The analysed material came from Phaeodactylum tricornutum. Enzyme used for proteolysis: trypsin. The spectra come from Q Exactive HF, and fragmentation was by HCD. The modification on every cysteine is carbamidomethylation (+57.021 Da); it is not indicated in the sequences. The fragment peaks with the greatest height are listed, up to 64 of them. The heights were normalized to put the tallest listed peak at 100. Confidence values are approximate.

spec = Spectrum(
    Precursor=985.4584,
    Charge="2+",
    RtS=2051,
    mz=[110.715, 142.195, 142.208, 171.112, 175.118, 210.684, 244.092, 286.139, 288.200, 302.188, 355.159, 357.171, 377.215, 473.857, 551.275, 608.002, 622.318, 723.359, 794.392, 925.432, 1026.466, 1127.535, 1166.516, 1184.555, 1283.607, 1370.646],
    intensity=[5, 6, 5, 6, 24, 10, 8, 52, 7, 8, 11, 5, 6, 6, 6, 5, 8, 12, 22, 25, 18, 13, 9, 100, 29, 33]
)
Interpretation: ADVADQSVGTTMATASSTTR
Chance of being right: 0.99
Chemical formula: C77H132N24O34S
Error: -1.8 ppm
Intensity explained: 84%
Cleavages seen: 14 of 19
Protein match: Uncharacterized protein (PTTT1_LOCUS50570, A0A8J9TE73)
Position in protein: 50-69
Observed mass: 1968.902 Da
Order not fixed by the main ion series: A1-V3, D5-Q6
Annotated peaks:
1184.555 → y12
286.139 → b3
1370.646 → y14
1283.607 → y13
925.432 → y9
175.118 → y1
794.392 → y8
1026.466 → y10
1127.535 → y11
723.359 → y7
622.318 → y6
244.092 → internal DQ
171.112 → internal VA
551.275 → y5
377.215 → y3
357.171 → b4